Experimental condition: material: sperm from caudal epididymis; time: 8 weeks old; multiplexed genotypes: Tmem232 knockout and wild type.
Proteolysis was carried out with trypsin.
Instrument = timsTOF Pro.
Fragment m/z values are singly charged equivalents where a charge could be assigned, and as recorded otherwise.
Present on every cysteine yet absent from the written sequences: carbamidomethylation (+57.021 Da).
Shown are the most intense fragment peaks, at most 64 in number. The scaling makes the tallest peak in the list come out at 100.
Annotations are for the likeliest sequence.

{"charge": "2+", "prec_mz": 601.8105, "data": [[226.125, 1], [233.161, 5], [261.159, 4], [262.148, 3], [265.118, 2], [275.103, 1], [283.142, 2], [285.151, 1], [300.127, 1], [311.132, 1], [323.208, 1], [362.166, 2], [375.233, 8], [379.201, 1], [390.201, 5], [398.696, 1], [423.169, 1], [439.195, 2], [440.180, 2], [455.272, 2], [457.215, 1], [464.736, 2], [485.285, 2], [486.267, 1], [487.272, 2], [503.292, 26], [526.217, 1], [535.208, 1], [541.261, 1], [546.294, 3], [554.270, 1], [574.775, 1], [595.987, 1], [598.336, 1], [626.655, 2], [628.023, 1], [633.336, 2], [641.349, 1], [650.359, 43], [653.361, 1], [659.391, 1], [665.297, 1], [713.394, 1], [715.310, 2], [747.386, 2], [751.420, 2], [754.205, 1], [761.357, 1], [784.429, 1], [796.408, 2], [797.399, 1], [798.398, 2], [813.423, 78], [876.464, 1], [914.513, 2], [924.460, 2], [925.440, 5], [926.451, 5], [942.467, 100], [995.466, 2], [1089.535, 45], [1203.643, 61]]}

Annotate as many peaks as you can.
y2 = 262.148, y3 = 375.233, y4 = 503.292, y5 = 650.359, y6 = 813.423, y7 = 942.467, y8 = 1089.535, b2 = 261.159, b3 = 390.201, y4-H2O = 485.285, y4-NH3 = 486.267, y5-NH3 = 633.336, y7-NH3 = 925.440, a2 = 233.161, int(YFQ) = 439.195, int(FEY) = 440.180, y7-NH3 M+1 = 926.451

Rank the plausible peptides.
IFEYFQISR
ID confidence: firm, 99%
Competing matches: nothing close

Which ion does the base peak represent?
The ion at m/z 942.467 is y7, corresponding to the last 7 residues (EYFQISR), charge 1+.

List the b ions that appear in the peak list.
b2 and b3.

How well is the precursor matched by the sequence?
Calc. m/z 601.8139, error -5.6 ppm.